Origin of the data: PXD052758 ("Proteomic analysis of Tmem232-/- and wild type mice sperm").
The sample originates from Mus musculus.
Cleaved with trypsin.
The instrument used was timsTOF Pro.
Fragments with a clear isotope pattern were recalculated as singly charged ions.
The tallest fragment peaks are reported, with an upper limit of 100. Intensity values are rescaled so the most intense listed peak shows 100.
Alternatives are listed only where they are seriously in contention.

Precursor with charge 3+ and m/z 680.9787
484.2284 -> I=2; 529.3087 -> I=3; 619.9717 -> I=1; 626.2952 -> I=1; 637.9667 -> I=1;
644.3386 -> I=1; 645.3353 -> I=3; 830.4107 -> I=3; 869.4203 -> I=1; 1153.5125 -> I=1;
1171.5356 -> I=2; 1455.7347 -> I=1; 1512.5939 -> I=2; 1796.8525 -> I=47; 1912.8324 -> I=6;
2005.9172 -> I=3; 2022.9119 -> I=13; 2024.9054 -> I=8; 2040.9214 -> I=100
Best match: EDPEDRKPEDWDERPK (confidence 90%)
Modifications: none
Molecular formula: C86H129N25O33
Precursor mass error: -2.1 ppm
Share of listed intensity explained: 81%
Bond coverage: 8 of 15
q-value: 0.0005
Taxon: Mus musculus
Ion assignments: {"y4": 529.3087, "y5": 644.3386, "y6": 830.4107, "y9": 1171.5356, "y11": 1455.7347, "y14": 1796.8525, "y15^3+": 637.9667, "b8^2+": 484.2284, "y9-H2O": 1153.5125, "parent": 2040.9214}